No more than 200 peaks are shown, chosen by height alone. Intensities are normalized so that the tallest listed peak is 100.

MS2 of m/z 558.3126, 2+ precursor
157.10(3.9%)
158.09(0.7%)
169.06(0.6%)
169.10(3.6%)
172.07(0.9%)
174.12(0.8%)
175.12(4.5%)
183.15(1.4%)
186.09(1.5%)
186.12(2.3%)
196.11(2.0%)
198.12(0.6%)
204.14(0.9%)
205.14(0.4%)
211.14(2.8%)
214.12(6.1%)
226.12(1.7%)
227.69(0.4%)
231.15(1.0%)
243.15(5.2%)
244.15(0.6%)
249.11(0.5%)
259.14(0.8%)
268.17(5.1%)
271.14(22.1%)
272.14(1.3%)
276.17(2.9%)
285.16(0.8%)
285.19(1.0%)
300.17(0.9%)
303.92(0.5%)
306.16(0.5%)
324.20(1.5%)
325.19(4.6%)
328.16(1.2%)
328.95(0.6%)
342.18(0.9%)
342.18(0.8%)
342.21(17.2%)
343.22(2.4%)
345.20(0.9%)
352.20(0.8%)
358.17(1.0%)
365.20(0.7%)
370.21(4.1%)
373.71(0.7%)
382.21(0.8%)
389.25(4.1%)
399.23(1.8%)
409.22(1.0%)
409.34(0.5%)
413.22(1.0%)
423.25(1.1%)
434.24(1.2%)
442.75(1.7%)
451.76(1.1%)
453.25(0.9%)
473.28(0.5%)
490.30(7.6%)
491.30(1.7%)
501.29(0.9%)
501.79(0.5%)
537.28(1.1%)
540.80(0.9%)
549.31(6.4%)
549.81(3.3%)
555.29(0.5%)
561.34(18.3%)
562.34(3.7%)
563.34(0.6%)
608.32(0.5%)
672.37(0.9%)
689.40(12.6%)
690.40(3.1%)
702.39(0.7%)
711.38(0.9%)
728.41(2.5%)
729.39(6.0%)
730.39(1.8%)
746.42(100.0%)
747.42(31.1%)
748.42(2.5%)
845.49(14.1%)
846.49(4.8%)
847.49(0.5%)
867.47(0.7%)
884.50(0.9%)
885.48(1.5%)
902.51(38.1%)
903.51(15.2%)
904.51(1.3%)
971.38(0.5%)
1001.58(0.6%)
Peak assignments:
| m/z | ion |
|---|---|
| 175.12 | y1 |
| 276.17 | y2 |
| 389.25 | y3 |
| 490.30 | y4 |
| 561.34 | y5 |
| 689.40 | y6 |
| 345.20 | y6^2 |
| 746.42 | y7 |
| 373.71 | y7^2 |
| 845.49 | y8 |
| 423.25 | y8^2 |
| 902.51 | y9 |
| 451.76 | y9^2 |
| 1001.58 | y10 |
| 501.29 | y10^2 |
| 214.12 | b3 |
| 271.14 | b4 |
| 370.21 | b5 |
| 555.29 | b7 |
| 158.09 | y1-NH3 |
| 259.14 | y2-NH3 |
| 473.28 | y4-NH3 |
| 672.37 | y6-NH3 |
| 728.41 | y7-H2O |
| 729.39 | y7-NH3 |
| 365.20 | y7-NH3^2 |
| 884.50 | y9-H2O |
| 885.48 | y9-NH3 |
| 442.75 | y9-H2O^2 |
| 196.11 | b3-H2O |
| 352.20 | b5-H2O |
| 409.22 | b6-H2O |
| 537.28 | b7-H2O |
| 608.32 | b8-H2O |
| 186.12 | a3 |
| 243.15 | a4 |
| 342.21 | a5 |
| 549.31 | precursor-H2O^2 |
| 157.10 | internal GV |
| 186.09 | internal GQ |
| 285.16 | internal VGQ |
| 342.18 | internal GVGQ |
| 358.17 | internal GQAT |
| 244.15 | a4 M+1 |
| 272.14 | b4 M+1 |
| 343.22 | a5 M+1 |
| 491.30 | y4 M+1 |
| 501.79 | y10^2 M+1 |
| 549.81 | precursor-H2O^2 M+1 |
| 562.34 | y5 M+1 |
| 563.34 | y5 M+2 |
| 690.40 | y6 M+1 |
| 730.39 | y7-NH3 M+1 |
| 747.42 | y7 M+1 |
| 748.42 | y7 M+2 |
| 846.49 | y8 M+1 |
| 847.49 | y8 M+2 |
| 903.51 | y9 M+1 |
| 904.51 | y9 M+2 |
Top hit: GGVGVGQATLTR
Estimated confidence: 99%
Lower-ranked matches: n/a
Calculated mass: 1114.6095 Da; Precursor error: +1.1 ppm; Matched intensity: 90%; Bond coverage: 10 of 11; Source protein: Cytochrome b6 (petB, Q00471)

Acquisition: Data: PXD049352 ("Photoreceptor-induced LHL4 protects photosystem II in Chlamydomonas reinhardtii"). Taxonomy: Chlamydomonas reinhardtii. Proteolysis was carried out with trypsin. Which instrument? Orbitrap Exploris 480.